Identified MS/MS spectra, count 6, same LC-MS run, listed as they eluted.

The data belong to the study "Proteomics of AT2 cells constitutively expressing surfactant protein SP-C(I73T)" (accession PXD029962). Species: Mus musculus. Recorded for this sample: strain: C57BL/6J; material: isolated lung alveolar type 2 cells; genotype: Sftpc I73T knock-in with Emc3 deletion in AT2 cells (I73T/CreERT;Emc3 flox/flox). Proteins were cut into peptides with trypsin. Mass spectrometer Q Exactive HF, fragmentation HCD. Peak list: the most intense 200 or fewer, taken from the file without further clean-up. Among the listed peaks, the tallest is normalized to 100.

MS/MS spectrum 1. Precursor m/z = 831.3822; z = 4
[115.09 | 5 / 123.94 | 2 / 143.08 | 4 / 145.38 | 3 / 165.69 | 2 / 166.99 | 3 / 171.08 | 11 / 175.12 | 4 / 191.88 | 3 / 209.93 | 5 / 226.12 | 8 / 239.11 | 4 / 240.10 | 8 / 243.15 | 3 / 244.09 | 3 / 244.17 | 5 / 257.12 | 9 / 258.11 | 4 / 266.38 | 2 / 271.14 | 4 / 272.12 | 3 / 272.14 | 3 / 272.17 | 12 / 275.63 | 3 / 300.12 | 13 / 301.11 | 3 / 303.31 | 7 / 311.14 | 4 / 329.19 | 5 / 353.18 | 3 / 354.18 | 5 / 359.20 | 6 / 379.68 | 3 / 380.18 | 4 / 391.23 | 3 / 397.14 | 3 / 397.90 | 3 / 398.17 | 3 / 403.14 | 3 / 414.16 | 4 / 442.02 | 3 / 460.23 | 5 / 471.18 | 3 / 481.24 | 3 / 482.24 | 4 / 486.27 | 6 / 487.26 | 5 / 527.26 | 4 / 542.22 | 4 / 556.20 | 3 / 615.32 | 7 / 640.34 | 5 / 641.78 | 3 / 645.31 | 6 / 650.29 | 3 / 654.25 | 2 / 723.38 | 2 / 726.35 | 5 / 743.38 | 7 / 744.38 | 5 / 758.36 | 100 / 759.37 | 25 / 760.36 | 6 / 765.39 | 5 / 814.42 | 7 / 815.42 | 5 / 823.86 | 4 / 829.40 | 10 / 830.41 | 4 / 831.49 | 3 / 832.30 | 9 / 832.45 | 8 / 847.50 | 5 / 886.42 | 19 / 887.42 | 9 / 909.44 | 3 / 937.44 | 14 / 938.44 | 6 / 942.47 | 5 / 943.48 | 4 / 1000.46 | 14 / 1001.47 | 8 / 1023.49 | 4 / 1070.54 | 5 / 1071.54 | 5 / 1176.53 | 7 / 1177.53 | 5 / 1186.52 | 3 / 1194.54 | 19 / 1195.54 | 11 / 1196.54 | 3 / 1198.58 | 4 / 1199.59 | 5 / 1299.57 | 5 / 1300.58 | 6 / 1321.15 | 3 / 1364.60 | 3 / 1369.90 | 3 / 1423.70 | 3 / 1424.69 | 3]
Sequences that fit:
1. AAQQQLQQDSGGGGGGGGGAGC[+57.0215]PQQQQAQQQSPR, probability 0.90
Ions assigned:
272.17: y2
814.42: y7
615.32: y5
743.38: y6
359.20: y3
726.35: y6-NH3
1071.54: y9 isotope
1070.54: y9
640.34: b6
815.42: y7 isotope
942.47: y8
1199.59: y10 isotope
487.26: y4
354.18: int. PQQ
115.09: a2
744.38: y6 isotope
271.14: b3
943.48: y8 isotope
527.26: b5
143.08: b2
175.12: y1
1198.58: y10
482.24: int. PQQQ
1424.69: y12 isotope
1423.70: y12
243.15: a3

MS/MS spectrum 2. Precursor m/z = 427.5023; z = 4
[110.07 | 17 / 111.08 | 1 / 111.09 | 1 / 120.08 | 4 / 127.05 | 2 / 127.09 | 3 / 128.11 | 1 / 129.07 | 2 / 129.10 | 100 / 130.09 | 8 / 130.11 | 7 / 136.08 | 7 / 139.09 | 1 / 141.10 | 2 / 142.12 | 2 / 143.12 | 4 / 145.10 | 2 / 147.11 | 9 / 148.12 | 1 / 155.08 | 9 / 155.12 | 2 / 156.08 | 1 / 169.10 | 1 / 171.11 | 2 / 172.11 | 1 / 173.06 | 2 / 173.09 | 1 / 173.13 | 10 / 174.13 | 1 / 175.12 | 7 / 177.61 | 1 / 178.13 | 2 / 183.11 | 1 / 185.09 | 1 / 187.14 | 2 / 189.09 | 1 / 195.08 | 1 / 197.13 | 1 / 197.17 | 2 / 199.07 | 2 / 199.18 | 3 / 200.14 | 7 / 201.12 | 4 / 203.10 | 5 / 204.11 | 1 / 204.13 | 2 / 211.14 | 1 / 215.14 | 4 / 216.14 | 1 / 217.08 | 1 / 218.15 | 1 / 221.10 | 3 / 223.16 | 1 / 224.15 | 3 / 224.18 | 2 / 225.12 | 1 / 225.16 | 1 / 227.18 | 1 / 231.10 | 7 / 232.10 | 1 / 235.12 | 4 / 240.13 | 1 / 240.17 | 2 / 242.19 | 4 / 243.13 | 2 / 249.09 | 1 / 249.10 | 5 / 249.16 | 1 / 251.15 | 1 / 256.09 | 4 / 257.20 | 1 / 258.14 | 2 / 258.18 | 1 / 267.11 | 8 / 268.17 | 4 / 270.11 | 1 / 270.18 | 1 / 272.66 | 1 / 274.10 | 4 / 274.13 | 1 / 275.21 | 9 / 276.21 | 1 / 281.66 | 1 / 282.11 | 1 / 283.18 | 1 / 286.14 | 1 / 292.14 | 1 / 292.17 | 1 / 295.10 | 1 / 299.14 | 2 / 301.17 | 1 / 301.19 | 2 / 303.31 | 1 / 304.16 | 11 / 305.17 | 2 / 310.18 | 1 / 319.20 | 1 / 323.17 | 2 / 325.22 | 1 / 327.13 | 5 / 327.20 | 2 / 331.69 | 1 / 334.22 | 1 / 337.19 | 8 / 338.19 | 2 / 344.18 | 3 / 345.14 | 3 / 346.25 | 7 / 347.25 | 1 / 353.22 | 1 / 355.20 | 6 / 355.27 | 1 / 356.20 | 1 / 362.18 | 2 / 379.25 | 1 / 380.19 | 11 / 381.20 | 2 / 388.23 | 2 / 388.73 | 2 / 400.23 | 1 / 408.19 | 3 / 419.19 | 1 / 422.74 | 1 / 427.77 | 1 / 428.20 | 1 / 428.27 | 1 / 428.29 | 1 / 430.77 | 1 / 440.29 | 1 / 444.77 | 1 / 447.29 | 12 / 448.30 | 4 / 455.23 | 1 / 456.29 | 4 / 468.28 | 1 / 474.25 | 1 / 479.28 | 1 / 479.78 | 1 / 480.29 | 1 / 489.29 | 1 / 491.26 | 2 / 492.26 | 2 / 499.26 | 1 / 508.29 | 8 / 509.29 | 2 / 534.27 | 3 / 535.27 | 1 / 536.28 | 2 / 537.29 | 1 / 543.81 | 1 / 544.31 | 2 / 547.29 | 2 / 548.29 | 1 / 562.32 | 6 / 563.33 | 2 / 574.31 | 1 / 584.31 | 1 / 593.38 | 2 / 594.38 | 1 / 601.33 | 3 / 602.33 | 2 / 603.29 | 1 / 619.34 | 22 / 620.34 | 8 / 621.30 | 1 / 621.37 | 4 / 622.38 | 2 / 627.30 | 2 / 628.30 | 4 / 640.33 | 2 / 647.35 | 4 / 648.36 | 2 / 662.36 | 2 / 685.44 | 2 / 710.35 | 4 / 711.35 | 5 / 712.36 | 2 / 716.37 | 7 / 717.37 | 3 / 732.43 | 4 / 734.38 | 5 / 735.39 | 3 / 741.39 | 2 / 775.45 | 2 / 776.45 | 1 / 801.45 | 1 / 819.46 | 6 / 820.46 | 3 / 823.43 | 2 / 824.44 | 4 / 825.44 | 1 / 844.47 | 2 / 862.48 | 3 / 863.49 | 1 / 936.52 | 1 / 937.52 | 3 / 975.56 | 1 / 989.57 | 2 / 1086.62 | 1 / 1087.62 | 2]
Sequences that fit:
1. IKIEHPGLSIGDTAKK, probability 0.99
Ions assigned:
129.10: y1-H2O
619.34: y6
110.07: imm. H
447.29: y4
380.19: int. IEH
275.21: y2
147.11: y1
620.34: y6 isotope
508.29: int. KIEH
130.09: y1-NH3
130.11: y1-H2O isotope
346.25: y3
355.20: int. PGLS
819.46: y8
562.32: y5
256.09: int. GDT-H2O
621.37: b5
448.30: y4 isotope
274.10: int. GDT
268.17: int. PGL
732.43: y7
242.19: b2
601.33: y6-H2O
224.15: y4 2+
345.14: int. GDTA
820.46: y8 isotope
258.14: int. GLS
381.20: int. IEH isotope
509.29: int. KIEH isotope
362.18: int. IEH-H2O
989.57: y10
301.19: int. TAK
388.23: b7 2+
593.38: a5
544.31: y5-H2O
563.33: y5 isotope
622.38: b5 isotope
602.33: y6-H2O isotope
224.18: b2-H2O
775.45: b7
388.73: b7 2+ isotope
257.20: y2-H2O
975.56: b9
355.27: b3
1086.62: y11
276.21: y2 isotope
286.14: int. IGD
479.28: b9-H2O 2+
347.25: y3 isotope
283.18: int. TAK-H2O
258.18: y2-NH3
356.20: int. PGLS isotope
148.12: y1 isotope
111.08: imm. H isotope
444.77: b8 2+
225.16: b2-NH3
310.18: y6 2+
479.78: b9-H2O 2+ isotope
272.66: y5-H2O 2+
292.14: int. HPG
776.45: b7 isotope
281.66: y5 2+
468.28: int. PGLSI
594.38: a5 isotope
801.45: y8-H2O
543.81: y11 2+
240.13: int. GLS-H2O
301.17: y6-H2O 2+
Probably co-isolated: ITELLYKDER (3+, m/z 427.24): y1 175.12, b2 215.14, y2 304.16, b3 344.18, y3 419.19, y4 547.29, y5 710.35, y6 823.43, y7 936.52

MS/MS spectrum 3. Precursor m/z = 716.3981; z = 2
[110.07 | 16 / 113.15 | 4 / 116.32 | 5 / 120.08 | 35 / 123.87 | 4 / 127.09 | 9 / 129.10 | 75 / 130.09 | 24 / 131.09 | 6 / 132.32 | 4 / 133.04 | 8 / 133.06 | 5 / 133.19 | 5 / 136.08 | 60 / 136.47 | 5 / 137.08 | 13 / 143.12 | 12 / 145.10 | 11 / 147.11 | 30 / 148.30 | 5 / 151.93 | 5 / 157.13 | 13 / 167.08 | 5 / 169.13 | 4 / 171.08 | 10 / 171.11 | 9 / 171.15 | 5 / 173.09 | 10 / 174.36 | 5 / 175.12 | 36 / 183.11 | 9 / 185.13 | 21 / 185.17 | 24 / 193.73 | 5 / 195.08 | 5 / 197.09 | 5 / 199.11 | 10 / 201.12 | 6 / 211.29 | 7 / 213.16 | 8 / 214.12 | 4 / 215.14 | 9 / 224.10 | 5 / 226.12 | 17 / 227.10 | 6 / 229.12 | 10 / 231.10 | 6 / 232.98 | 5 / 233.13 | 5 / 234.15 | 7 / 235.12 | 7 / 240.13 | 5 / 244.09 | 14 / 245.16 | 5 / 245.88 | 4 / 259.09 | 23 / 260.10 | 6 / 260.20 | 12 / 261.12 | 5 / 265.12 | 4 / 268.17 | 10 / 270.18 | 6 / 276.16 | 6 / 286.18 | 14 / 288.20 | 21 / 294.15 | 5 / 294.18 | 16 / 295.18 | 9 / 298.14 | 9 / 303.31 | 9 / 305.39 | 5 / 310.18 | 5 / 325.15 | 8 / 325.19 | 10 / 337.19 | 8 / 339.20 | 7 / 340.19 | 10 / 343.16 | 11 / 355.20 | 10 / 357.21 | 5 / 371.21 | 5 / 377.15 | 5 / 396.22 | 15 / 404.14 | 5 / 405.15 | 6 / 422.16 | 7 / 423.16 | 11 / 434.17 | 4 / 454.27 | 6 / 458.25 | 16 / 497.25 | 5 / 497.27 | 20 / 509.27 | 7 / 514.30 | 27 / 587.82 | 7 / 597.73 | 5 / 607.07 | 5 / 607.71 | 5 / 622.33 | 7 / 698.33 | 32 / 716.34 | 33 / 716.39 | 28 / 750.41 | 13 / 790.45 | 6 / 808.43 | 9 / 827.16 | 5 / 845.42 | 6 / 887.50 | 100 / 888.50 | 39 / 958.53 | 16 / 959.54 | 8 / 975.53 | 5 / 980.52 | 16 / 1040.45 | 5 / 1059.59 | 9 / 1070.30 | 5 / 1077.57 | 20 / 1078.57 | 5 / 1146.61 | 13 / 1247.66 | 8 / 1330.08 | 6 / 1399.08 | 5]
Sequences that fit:
1. LATSTAPYIPELR, probability 0.99
Ions assigned:
887.50: y7
136.08: imm. Y
888.50: y7 isotope
175.12: y1
514.30: y4
288.20: y2
185.13: b2
497.27: y4-NH3
958.53: y8
286.18: b3
137.08: imm. Y isotope
157.13: a2
1146.61: y10
355.20: b4-H2O
268.17: b3-H2O
340.19: int. IPE
1059.59: y9
1247.66: y11
959.54: y8 isotope
790.45: y6

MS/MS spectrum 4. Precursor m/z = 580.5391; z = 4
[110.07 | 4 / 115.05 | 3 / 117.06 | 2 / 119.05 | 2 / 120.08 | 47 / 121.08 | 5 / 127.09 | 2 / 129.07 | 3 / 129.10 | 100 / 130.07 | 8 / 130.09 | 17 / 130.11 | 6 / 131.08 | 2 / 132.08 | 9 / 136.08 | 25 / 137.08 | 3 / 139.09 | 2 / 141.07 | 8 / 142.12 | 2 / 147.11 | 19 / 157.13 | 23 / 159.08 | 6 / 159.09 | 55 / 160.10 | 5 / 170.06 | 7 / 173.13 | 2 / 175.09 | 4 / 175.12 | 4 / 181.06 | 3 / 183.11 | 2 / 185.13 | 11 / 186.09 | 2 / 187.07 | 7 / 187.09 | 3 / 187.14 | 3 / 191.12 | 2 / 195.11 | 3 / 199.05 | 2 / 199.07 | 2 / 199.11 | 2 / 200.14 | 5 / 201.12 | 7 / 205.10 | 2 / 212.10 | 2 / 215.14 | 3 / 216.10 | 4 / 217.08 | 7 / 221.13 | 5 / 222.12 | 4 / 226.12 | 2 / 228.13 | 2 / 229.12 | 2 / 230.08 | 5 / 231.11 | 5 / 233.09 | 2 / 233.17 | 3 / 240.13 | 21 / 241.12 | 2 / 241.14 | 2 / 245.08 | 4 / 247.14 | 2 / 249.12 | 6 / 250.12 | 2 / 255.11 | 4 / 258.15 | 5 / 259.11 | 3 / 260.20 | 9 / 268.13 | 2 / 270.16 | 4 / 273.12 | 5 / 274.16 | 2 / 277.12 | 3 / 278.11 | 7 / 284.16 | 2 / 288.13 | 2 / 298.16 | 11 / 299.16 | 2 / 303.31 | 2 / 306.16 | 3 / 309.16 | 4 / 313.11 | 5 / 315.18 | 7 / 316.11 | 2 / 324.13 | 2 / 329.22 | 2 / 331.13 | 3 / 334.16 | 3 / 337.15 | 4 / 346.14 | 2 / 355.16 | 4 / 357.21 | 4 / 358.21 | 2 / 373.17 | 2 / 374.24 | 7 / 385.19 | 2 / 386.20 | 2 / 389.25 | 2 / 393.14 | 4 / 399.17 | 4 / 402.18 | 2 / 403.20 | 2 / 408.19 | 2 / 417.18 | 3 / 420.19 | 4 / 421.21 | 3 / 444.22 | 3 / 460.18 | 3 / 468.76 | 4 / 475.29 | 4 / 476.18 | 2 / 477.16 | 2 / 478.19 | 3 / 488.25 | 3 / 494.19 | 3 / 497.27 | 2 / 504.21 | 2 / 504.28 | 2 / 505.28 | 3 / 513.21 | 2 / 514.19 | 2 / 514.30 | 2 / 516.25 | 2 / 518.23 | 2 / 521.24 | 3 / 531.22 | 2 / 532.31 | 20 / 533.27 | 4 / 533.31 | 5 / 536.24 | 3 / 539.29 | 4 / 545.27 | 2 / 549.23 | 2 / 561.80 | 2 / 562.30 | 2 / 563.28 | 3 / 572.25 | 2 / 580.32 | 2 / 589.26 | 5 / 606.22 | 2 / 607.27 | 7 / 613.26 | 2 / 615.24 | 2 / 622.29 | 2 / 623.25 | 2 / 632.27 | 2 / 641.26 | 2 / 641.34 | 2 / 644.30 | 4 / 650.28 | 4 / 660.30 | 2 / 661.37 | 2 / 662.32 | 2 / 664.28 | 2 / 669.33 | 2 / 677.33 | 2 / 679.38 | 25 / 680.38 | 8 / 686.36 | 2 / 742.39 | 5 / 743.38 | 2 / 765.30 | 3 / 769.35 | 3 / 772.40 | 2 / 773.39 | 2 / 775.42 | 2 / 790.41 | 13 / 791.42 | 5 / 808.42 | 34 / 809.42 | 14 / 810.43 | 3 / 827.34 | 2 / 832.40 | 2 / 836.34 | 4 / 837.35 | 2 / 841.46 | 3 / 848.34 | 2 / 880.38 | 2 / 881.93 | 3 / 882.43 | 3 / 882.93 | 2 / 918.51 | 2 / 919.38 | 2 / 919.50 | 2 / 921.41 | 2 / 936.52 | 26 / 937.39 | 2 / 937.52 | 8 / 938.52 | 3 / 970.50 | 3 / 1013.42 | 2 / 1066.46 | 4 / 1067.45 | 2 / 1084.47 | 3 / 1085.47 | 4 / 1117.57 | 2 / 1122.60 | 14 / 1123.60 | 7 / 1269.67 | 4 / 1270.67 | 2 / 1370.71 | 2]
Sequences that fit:
1. IADEKYNDTFWKEFGTNIK, probability 0.99
Ions assigned:
129.10: y1-H2O
159.09: imm. W
120.08: imm. F
808.42: y7
936.52: y8
136.08: imm. Y
679.38: y6
157.13: a2
532.31: y5
147.11: y1
130.09: y1-NH3
1122.60: y9
809.42: y7 isotope
790.41: y7-H2O
185.13: b2
260.20: y2
141.07: int. GT-H2O
937.52: y8 isotope
680.38: y6 isotope
217.08: int. DT
374.24: y3
187.07: int. AD
315.18: int. WK
1123.60: y9 isotope
278.11: int. YN
130.11: y1-H2O isotope
159.08: int. GT
249.12: int. TF
221.13: int. TF-CO
273.12: int. GTN
160.10: imm. W isotope
313.11: int. NDT-H2O
533.31: y5 isotope
231.11: int. TF-H2O
791.42: y7-H2O isotope
258.15: y5-NH3 2+
200.14: int. NI-CO
230.08: int. ND
121.08: imm. F isotope
216.10: int. TN
245.08: int. DE
393.14: int. YND
357.21: y3-NH3
475.29: y4
355.16: int. DEK-H2O
255.11: int. GTN-H2O
468.76: y8 2+
420.19: int. FGTN
1269.67: y10
536.24: int. DEKY
810.43: y7 2nd isotope
331.13: int. NDT
938.52: y8 2nd isotope
259.11: int. EF-H2O
334.16: int. FW
494.19: int. YNDT
421.21: int. EKY
881.93: y14 2+
306.16: int. FW-CO
882.43: y14 2+ isotope
444.22: int. WKE
277.12: int. EF
521.24: int. KYND
137.08: imm. Y isotope
478.19: int. NDTF
882.93: y14 2+ 2nd isotope
918.51: y8-H2O
205.10: int. FG
743.38: y12 2+
316.11: int. ADE
199.07: int. DT-H2O
514.30: y5-H2O
403.20: int. EKY-H2O
561.80: y9 2+
1270.67: y10 isotope
386.20: int. GTNI
661.37: y6-H2O
1370.71: y11
250.12: int. YN-CO
562.30: y9 2+ isotope
131.08: int. GT-CO
228.13: int. NI
373.17: int. DEK

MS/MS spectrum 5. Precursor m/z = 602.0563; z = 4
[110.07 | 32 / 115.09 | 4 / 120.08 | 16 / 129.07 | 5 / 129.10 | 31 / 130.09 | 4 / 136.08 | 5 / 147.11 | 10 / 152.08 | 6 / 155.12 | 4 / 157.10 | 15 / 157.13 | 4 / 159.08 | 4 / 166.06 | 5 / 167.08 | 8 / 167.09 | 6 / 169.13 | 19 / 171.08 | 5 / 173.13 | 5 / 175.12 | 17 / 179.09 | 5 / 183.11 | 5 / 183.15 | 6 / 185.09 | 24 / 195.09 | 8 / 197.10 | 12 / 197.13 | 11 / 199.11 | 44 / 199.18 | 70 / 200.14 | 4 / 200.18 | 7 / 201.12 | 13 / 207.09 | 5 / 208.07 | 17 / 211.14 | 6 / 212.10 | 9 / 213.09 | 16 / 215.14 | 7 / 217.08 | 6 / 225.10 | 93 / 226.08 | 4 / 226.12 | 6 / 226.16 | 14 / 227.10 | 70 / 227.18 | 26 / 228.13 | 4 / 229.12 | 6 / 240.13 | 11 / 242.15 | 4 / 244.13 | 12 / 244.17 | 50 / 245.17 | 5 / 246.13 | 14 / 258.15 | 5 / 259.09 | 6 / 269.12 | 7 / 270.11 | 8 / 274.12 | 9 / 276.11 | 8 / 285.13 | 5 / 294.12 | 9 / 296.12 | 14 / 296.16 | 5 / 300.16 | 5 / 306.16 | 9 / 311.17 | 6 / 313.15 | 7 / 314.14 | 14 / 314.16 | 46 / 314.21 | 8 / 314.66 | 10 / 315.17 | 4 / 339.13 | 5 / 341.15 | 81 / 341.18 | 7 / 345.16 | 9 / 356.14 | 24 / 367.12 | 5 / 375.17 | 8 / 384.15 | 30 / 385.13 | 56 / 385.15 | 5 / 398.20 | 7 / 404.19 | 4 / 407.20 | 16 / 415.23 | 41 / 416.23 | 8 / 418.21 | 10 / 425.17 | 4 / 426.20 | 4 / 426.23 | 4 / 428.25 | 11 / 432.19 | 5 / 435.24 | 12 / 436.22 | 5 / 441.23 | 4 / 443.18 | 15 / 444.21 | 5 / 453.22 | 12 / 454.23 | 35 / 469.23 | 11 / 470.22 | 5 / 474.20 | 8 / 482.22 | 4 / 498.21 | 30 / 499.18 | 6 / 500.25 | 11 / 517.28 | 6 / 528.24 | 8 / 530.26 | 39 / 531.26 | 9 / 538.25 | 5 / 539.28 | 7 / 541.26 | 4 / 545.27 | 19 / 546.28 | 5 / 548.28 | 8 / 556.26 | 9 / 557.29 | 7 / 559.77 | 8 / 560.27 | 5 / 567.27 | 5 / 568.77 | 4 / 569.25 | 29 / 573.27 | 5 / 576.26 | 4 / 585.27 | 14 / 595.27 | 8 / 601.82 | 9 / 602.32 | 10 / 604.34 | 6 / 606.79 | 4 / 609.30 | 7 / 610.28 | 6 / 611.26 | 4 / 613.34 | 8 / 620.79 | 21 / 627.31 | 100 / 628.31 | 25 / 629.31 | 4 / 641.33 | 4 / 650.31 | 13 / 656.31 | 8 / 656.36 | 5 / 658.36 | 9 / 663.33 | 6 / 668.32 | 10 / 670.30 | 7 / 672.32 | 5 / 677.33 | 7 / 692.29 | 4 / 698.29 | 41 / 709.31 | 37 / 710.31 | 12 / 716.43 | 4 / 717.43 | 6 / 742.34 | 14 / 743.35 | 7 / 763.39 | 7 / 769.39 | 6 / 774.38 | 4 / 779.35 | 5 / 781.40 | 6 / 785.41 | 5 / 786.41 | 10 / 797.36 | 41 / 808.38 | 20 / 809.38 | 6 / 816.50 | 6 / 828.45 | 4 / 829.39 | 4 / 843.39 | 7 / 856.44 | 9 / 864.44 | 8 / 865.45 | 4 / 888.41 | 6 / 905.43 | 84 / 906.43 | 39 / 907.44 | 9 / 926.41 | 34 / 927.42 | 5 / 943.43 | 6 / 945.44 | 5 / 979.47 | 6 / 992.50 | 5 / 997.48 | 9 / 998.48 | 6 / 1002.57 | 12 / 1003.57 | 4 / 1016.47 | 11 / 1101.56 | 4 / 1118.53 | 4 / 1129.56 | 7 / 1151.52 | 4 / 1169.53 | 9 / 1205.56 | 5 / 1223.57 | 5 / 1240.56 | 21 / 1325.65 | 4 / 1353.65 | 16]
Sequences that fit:
1. LISPEELPAHFGGTLTDPDGNPK, probability 0.90
Ions assigned:
627.31: y6
199.18: a2
244.17: y2
314.16: y6 2+
415.23: y4
530.26: y5
110.07: imm. H
129.10: y1-H2O
384.15: int. PDGN
227.18: b2
628.31: y6 isotope
356.14: int. PEE
120.08: imm. F
443.18: int. SPEE
296.12: int. SPE-H2O
226.16: y2-H2O
314.14: int. SPE
742.34: y7
469.23: int. PEEL
147.11: y1
314.66: y6 2+ isotope
306.16: int. PAH
531.26: y5 isotope
314.21: b3
416.23: y4 isotope
270.11: int. PDG
609.30: y6-H2O
398.20: y4-NH3
843.39: y8
269.12: int. GNP
200.18: a2 isotope
341.18: y3-NH3
610.28: y6-NH3
567.27: int. PAHFGG
385.15: int. PDGN isotope
245.17: y2 isotope
130.09: y1-NH3
629.31: y6 2nd isotope
Probably co-isolated: LGPNYLQIPVNC[+57.0215]PYR (3+, m/z 601.98): y1 175.12, y3 435.24, b5 545.27, y4 595.27, b6 658.36, y5 709.31, b7 786.41, y6 808.38, y7 905.43

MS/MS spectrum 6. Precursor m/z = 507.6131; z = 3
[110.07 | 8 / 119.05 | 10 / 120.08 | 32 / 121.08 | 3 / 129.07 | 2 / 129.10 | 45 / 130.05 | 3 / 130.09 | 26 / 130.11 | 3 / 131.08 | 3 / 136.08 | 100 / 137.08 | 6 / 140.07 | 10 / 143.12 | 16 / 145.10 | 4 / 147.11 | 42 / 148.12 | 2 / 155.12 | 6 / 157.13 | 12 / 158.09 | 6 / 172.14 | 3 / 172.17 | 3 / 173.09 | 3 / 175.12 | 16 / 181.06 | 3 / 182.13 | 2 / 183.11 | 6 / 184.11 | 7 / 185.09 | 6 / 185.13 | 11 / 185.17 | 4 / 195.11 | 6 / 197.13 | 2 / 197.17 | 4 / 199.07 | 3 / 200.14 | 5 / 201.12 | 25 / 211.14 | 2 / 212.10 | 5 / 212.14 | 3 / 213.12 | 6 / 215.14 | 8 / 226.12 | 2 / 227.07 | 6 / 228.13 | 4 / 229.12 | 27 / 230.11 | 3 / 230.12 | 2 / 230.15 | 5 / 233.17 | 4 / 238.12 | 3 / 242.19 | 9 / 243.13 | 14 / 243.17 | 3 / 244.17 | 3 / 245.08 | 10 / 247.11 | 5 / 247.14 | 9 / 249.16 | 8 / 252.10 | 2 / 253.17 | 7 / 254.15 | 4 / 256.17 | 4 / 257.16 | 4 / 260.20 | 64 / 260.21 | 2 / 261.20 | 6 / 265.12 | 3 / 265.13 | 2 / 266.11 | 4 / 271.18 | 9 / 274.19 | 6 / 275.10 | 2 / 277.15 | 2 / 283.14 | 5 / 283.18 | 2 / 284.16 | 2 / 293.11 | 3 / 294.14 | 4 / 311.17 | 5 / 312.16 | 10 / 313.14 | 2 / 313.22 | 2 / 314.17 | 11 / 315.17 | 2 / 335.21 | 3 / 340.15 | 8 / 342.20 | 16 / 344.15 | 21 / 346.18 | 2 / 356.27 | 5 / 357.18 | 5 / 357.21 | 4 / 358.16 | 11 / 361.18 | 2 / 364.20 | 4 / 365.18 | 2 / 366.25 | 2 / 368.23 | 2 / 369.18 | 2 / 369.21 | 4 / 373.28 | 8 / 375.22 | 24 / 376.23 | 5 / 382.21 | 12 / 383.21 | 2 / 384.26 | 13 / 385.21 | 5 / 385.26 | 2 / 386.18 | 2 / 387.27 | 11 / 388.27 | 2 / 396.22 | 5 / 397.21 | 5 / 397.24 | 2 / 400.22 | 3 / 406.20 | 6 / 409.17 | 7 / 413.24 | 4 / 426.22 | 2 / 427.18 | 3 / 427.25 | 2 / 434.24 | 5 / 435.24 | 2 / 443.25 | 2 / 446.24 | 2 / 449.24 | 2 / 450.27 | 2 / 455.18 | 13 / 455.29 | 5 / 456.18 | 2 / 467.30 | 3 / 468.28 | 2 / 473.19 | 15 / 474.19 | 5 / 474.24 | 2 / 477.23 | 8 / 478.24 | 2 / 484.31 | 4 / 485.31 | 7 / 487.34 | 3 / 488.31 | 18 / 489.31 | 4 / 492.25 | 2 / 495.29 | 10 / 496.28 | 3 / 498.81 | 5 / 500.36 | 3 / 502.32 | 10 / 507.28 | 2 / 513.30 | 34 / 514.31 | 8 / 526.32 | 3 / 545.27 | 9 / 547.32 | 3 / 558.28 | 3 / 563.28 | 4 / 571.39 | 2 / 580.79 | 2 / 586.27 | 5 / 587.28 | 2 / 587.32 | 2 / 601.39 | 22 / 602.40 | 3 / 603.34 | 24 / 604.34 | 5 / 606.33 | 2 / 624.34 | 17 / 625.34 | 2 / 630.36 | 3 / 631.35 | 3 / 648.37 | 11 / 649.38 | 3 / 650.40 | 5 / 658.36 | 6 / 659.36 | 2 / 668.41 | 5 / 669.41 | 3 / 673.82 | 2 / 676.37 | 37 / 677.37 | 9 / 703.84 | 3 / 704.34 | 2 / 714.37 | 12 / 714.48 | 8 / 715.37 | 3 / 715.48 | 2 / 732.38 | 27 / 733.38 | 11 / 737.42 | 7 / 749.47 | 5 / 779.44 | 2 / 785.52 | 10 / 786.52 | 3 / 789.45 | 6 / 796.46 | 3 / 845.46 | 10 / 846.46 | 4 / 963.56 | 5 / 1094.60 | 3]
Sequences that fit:
1. KAALEYLEDIDLK, probability 0.99
Ions assigned:
136.08: imm. Y
260.20: y2
129.10: y1-H2O
147.11: y1
676.37: b6
513.30: b5
732.38: y6
229.12: int. DI
130.09: y1-NH3
201.12: int. DI-CO
375.22: y3
603.34: y5
344.15: int. DID
488.31: y4
342.20: int. IDL
473.19: int. EDID
243.13: int. LE
384.26: b4
157.13: int. AL-CO
714.37: y6-H2O
648.37: a6
185.13: int. AL
358.16: int. LED
733.38: y6 isotope
314.17: int. ALE
845.46: y7
245.08: int. ED
495.29: b5-H2O
271.18: b3
242.19: y2-H2O
677.37: b6 isotope
215.14: int. LE-CO
340.15: int. LED-H2O
477.23: int. ALEY
249.16: int. YL-CO
514.31: b5 isotope
253.17: b3-H2O
485.31: a5
406.20: int. LEY
183.11: b2-NH3
137.08: imm. Y isotope
261.20: y2 isotope
789.45: b7
658.36: b6-H2O
227.07: int. ED-H2O
385.21: int. AALE
356.27: a4
376.23: y3 isotope
200.14: b2
604.34: y5 isotope
474.19: int. EDID isotope
357.21: y3-H2O
256.17: int. AAL
254.15: b3-NH3
489.31: y4 isotope
846.46: y7 isotope
496.28: b5-NH3
293.11: int. EY
130.11: y1-H2O isotope
243.17: y2-NH3
265.12: int. EY-CO
715.37: y6-H2O isotope
649.38: a6 isotope
172.14: a2
275.10: int. EY-H2O
366.25: b4-H2O
385.26: b4 isotope
277.15: int. YL
230.12: int. DI isotope
148.12: y1 isotope
659.36: b6-H2O isotope
182.13: b2-H2O
478.24: int. ALEY isotope
315.17: int. ALE isotope
Probably co-isolated: QTALVELLK (2+, m/z 507.81): b2 230.11, y3 373.28, y4 502.32, y5 601.39, y6 714.48, y7 785.52